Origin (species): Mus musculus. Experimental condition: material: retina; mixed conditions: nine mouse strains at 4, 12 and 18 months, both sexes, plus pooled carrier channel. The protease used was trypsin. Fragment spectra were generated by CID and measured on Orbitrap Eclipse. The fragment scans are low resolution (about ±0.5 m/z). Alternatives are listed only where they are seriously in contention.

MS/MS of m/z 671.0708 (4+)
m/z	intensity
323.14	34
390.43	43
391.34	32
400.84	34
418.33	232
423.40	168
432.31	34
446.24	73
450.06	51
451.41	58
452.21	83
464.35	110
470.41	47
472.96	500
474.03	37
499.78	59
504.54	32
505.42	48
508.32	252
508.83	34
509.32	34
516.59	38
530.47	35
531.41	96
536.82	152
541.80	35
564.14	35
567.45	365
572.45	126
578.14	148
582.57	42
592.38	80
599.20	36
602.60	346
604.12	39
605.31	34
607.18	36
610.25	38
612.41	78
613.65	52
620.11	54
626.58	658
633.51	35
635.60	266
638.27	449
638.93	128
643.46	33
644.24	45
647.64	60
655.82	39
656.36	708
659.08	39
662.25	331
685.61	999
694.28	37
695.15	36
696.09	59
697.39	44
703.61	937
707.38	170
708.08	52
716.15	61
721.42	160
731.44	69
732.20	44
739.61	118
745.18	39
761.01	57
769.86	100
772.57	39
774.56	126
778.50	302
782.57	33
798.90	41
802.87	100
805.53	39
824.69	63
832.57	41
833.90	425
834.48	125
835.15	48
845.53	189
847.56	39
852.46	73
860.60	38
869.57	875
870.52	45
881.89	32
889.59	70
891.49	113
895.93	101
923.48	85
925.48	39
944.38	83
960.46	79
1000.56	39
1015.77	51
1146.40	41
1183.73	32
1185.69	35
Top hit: (tmtpro)-LSPENVAGAC(cam)EDGWLADC(cam)GSLR - almost certain
Mods: a TMTpro tag on the N-terminus, carbamidomethylation on C10 and carbamidomethylation on C18
Molecular formula: C106[13C]7H178N30[15N]2O39S2
Theoretical neutral mass: 2680.2546 Da
Cleavages seen: 15 of 21
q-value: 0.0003
Protein: Rod cGMP-specific 3',5'-cyclic phosphodiesterase subunit beta (Pde6b, P23440)
Residues: 27-48
Measured neutral mass: 2680.254 Da
Ion assignments:
- y4+, 432.31
- y5+, 592.38
- y6+, 707.38
- y7+, 778.50
- y8+, 891.49
- y13++, 769.86
- y14++, 805.53
- y15++, 833.90
- y16++, 869.57
- b1+, 418.33
- b2+, 505.42
- b4+, 731.44
- b5+, 845.53
- b5++, 423.40
- b6++, 472.96
- b7++, 508.32
- b8++, 536.82
- b9++, 572.45
- b12++, 774.56
- b13++, 802.87
- b14++, 895.93